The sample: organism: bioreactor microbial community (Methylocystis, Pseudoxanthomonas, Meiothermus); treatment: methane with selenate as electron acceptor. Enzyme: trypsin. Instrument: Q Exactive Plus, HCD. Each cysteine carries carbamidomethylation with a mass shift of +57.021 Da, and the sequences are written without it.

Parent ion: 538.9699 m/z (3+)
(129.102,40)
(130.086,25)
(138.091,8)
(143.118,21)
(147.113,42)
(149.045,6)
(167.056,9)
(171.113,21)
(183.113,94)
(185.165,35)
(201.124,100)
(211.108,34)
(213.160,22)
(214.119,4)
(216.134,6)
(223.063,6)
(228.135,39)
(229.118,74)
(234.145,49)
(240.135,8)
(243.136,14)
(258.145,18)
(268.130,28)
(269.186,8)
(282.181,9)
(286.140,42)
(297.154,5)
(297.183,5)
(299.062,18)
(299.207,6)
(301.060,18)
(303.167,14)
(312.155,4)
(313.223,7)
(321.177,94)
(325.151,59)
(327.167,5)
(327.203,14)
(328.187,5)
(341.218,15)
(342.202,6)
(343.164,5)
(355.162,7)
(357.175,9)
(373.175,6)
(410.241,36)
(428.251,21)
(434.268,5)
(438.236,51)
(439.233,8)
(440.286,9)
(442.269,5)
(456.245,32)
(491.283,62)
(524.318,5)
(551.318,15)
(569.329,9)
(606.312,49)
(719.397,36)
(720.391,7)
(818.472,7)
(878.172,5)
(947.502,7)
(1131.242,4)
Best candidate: Q[Deamidated]VGGLIVEVLDGLSSK - 99%
Modifications: deamidation on Q1
Molecular formula: C71H123N17O25
Matched intensity: 76%
Bond coverage: 12 of 15
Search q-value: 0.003
Protein match: Serine hydroxymethyltransferase (glyA_2, A0A9W6GTI2)
Protein positions: 383-398
Fragment ions:
- y1-H2O, 129.102
- y1-NH3, 130.086
- int(GL-CO), 143.118
- y1, 147.113
- int(GL), 171.113
- int(IV-CO), 185.165
- a2, 201.124
- b2-H2O, 211.108
- int(IV), 213.160
- int(VGG), 214.119
- y2-H2O, 216.134
- int(GGL), 228.135
- b2, 229.118
- y2, 234.145
- a3, 258.145
- b3-H2O, 268.130
- b3, 286.140
- y3-H2O, 303.167
- y3, 321.177
- b4-H2O, 325.151
- int(VGGL), 327.203
- int(VEV), 328.187
- int(GGLI), 341.218
- int(IVE), 342.202
- b4, 343.164
- a5, 428.251
- b5-H2O, 438.236
- b5, 456.245
- y5, 491.283
- b6-H2O, 551.318
- b6, 569.329
- y6, 606.312
- y7, 719.397
- y9, 947.502